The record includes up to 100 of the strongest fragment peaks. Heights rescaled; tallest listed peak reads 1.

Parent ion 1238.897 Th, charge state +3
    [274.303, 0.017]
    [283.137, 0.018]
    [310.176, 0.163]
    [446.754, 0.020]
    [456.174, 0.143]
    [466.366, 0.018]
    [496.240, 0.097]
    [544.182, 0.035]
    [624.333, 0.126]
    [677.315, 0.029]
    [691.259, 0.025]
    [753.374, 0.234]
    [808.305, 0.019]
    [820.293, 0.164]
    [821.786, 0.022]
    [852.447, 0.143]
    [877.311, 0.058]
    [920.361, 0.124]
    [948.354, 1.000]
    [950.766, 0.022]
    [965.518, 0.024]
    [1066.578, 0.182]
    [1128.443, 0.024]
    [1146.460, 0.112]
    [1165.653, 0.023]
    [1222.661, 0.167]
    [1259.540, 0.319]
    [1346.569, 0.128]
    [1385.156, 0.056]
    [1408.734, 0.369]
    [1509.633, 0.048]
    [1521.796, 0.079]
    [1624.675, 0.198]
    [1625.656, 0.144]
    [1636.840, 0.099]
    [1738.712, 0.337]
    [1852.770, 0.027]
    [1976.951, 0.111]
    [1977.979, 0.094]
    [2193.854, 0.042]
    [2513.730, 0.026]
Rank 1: C[+39.9949]ERDFEGAPTLSYDNPNEDLGEGVTLVEKGEYK [0.70]; else anything else [0.30]
Observed mass: 3713.669 Da
Fragment matches: 310.18 is y2 | 456.17 is internal PNED | 496.24 is y4 | 544.18 is b4 | 624.33 is y5 | 677.32 is internal PTLSYD | 691.26 is b5 | 753.37 is y6 | 820.29 is b6 | 852.45 is y7 | 877.31 is b7 | 920.36 is a8 | 948.35 is b8 | 965.52 is y8 | 1066.58 is y9 | 1128.44 is b10-18 | 1146.46 is b10 | 1165.65 is y10 | 1222.66 is y11 | 1259.54 is b11 | 1346.57 is b12 | 1408.73 is y13 | 1509.63 is b13 | 1521.80 is y14 | 1624.68 is b14 | 1636.84 is y15 | 1738.71 is b15 | 1976.95 is y18 | 2193.85 is b19

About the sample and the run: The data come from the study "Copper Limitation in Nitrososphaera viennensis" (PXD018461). Species sampled: Nitrososphaera viennensis EN76. Experimental condition: strain: EN76; material: cells; treatment: copper limitation (TETA chelator); time: 13 days; extract: TRIzol protein extract. For digestion, trypsin was used. Acquired on Q Exactive Plus. Fragment peaks have been charge-reduced to 1+ wherever their charge could be determined.